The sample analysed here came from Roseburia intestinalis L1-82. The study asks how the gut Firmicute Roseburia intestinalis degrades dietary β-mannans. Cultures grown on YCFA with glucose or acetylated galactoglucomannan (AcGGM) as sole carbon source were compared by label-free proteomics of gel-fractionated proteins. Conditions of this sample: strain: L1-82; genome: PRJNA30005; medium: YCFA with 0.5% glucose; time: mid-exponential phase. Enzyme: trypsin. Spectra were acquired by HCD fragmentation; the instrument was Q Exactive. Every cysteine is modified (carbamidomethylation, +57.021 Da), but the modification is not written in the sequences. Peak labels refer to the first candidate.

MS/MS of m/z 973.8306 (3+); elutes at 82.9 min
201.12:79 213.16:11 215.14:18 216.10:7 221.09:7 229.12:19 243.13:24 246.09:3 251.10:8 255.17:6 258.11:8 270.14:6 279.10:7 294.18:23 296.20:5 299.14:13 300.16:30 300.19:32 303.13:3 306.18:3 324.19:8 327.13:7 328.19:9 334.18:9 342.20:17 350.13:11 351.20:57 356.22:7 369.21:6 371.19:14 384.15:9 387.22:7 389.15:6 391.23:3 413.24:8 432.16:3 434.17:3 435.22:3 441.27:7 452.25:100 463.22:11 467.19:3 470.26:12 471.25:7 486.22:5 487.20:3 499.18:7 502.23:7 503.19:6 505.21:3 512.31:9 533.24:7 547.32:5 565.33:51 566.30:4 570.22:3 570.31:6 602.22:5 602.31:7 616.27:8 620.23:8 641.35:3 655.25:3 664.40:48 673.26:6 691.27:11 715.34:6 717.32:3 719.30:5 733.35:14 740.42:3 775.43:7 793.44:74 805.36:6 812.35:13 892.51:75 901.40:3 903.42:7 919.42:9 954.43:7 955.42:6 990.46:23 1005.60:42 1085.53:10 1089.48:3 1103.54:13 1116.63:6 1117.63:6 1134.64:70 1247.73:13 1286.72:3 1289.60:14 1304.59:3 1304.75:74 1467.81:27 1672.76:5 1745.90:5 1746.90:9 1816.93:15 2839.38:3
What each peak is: b2 = 201.12, int(IV) = 213.16, int(LT) = 215.14, int(TN) = 216.10, int(YG) = 221.09, int(VE) = 229.12, int(IE) = 243.13, int(NM) = 246.09, int(DY-28) = 251.10, int(ADA) = 258.11, int(DY) = 279.10, y2 = 294.18, int(YY-28) = 299.14, int(DAI) = 300.16, b3 = 300.19, int(STN) = 303.13, y6-17^2 = 324.19, int(YY) = 327.13, int(VEV) = 328.19, y3-17 = 334.18, int(ELV) = 342.20, int(ADY) = 350.13, y3 = 351.20, int(IEL) = 356.22, b4-18 = 369.21, int(ADAI) = 371.19, int(YYG) = 384.15, b4 = 387.22, int(MADA) = 389.15, int(GIEL) = 413.24, int(NMAD) = 432.16, int(STNM) = 434.17, y4-17 = 435.22, int(LVEV) = 441.27, y4 = 452.25, int(IADY) = 463.22, b5-18 = 470.26, int(ELVE) = 471.25, int(DYYG) = 499.18, y5-18 = 547.32, y5 = 565.33, b6 = 602.31, y6 = 664.40, b7-18 = 715.34, b7 = 733.35, y7-18 = 775.43, y7 = 793.44, y8 = 892.51, b9-18 = 901.40, b9 = 919.42, b10 = 990.46, y9 = 1005.60, b11-18 = 1085.53, b11 = 1103.54, y10-18 = 1116.63, y10-18 iso1 = 1117.63, y10 = 1134.64, y11 = 1247.73, b13 = 1289.60, y12 = 1304.75, y13 = 1467.81, b16 = 1672.76, y15 = 1745.90, y15 iso1 = 1746.90, y16 = 1816.93
Call: SIVSTNMADAIADYYGIELVEVLTGFK
ID confidence: 99%
Other possibilities: n/a
PTMs: none
Molecular formula: C132H207N29O43S
Calculated mass: 2918.4623 Da
Matched intensity: 87%
Protein match: Phosphoglucomutase (pgcA_2, C7G8F2)
Species: Roseburia intestinalis
Precursor neutral mass: 2918.470 Da
Residues whose order the peaks leave open: S1-I2, T5-N6, A8-D9, F26-K27